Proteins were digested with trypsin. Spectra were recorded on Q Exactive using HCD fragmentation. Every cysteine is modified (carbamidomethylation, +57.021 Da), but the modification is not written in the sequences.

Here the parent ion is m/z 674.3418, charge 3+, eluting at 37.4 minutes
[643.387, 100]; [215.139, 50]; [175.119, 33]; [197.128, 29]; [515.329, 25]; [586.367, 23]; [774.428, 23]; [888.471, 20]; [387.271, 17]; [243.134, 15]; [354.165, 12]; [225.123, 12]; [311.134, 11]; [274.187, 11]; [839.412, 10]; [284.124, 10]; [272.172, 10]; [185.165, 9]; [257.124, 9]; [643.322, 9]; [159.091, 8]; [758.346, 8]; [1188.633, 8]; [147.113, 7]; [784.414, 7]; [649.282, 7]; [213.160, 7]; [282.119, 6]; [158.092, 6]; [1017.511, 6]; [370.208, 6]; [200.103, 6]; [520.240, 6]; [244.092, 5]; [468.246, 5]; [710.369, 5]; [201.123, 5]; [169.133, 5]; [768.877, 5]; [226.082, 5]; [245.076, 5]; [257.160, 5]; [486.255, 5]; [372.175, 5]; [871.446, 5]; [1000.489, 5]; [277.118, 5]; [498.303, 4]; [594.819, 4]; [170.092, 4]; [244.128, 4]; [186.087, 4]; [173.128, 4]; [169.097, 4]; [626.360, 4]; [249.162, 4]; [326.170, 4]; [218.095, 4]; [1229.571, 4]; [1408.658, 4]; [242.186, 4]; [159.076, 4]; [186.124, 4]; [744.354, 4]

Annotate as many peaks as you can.
  175.119 y1
  274.187 y2
  387.271 y3
  515.329 y4
  586.367 y5
  643.387 y6
  774.428 y7
  888.471 y8
  1017.511 y9
  1408.658 y12
  768.877 y13++
  243.134 b2
  372.175 b3
  158.092 y1-NH3
  257.160 y2-NH3
  498.303 y4-NH3
  626.360 y6-NH3
  871.446 y8-NH3
  1000.489 y9-NH3
  225.123 b2-H2O
  354.165 b3-H2O
  710.369 b6-H2O
  839.412 b7-H2O
  1229.571 b10-H2O
  215.139 a2
  185.165 internal LV-CO
  200.103 internal AQ
  213.160 internal LV
  226.082 internal EN-H2O
  242.186 internal LK
  244.092 internal EN
  244.128 internal KD
  245.076 internal DE
  257.124 internal GAQ
  277.118 internal EF
  370.208 internal GAQL
  486.255 internal ELKD
  520.240 internal KDEF

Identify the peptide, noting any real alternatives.
EIELKDEFENMGAQLVR 99%